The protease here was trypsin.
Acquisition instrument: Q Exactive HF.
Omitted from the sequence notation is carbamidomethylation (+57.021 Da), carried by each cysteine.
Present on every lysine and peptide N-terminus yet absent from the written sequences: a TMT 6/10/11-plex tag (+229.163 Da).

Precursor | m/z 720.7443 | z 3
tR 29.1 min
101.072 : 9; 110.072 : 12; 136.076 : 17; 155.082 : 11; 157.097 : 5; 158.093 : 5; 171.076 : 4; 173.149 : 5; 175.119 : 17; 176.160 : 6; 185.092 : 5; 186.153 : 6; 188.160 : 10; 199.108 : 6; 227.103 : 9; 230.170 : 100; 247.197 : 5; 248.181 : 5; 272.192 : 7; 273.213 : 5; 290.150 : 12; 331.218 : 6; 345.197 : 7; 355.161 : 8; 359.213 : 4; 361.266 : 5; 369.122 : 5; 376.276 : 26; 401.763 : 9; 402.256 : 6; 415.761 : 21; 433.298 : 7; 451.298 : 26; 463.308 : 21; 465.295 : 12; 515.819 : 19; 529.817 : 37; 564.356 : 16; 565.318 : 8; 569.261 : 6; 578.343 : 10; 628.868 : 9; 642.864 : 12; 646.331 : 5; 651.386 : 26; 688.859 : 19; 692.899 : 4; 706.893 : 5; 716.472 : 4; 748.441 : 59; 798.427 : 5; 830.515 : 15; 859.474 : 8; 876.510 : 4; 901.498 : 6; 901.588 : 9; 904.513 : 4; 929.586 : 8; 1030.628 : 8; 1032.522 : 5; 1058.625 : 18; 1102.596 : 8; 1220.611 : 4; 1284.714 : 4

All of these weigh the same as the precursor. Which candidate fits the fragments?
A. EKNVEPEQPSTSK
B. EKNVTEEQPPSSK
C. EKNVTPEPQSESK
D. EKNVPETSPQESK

A = EKNVEPEQPSTSK. Matches among the b and y ions: 18 for A, 11 for B, 13 for C and 11 for D.

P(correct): 99%
Peak labels: tag ion 230.170 | y5 748.441 | b5++ 529.817 | y4 651.386 | y1 376.276 | y2 463.308 | b3++ 415.761 | b5 1058.625 | y3 564.356 | b3 830.515 | b4++ 465.295 | b7++ 642.864 | b6++ 578.343 | a4 901.588 | internal-EP 227.103 | immonium Q 101.072 | y6-NH3 859.474 | y8 1102.596 | b4 929.586 | internal-PEQ 355.161 | a5 1030.628 | a1 331.218 | internal-EP-CO 199.108 | b8++ 706.893 | internal-PS-CO 157.097 | internal-PS 185.092 | b2 716.472 | b7 1284.714 | b1 359.213